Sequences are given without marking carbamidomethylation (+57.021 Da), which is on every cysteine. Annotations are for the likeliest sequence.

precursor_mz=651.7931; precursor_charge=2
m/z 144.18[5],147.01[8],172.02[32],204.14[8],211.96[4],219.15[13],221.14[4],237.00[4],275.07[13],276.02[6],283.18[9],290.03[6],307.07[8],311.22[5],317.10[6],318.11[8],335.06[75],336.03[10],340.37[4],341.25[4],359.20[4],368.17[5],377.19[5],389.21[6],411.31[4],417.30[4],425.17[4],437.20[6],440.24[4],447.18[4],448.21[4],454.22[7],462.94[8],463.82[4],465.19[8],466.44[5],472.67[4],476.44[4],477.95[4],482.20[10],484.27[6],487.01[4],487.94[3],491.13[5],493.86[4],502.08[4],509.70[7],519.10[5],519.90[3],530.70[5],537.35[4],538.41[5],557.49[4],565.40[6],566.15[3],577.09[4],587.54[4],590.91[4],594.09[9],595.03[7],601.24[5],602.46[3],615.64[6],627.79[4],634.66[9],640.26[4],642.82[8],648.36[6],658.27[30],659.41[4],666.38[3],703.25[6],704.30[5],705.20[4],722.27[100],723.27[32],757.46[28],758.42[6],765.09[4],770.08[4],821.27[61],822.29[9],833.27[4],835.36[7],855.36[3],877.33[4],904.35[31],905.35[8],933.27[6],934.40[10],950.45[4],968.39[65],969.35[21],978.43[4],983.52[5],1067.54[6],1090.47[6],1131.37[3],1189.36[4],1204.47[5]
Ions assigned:
y1 +K: 147.01
y2 +G: 204.14
y3 +A: 275.07
y7: 722.27
y8 +V: 821.27
y9 +F: 968.39
y10 +Y: 1131.37
b2 +NG: 172.02
b3 +Y: 335.06
b4 +F: 482.20
y9-H2O: 950.45
b3-H2O: 317.10
b3-NH3: 318.11
b4-NH3: 465.19
a3: 307.07
a4: 454.22
y7 isotope: 723.27
y8 isotope: 822.29
y9 isotope: 969.35
Putative IDs:
1. NGYFVGNM[+15.9949]EAGK (99%)
Elemental formula: C56H83N15O19S | Monoisotopic mass: 1301.5710 Da | Bond coverage: 7 of 11 | Organism: Filifactor alocis | Precursor neutral mass: 1301.572 Da | Residues the ladder does not order: N1-G2, G6-E9

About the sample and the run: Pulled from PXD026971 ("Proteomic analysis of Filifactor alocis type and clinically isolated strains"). The origin of the sample is Filifactor alocis. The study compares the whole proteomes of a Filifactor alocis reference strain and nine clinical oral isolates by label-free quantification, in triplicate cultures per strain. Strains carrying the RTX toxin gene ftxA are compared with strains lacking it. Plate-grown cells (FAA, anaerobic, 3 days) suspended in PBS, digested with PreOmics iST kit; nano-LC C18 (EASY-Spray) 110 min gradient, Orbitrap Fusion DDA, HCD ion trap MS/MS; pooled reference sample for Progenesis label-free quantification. Conditions of this sample: material: cells; medium: fastidious anaerobe agar; time: 3 days; extract: tryptic digest (PreOmics iST). Protein cleavage by trypsin. Note that the data were acquired on Orbitrap Fusion with HCD fragmentation. Fragments were measured at unit resolution, so match them within 0.5 m/z.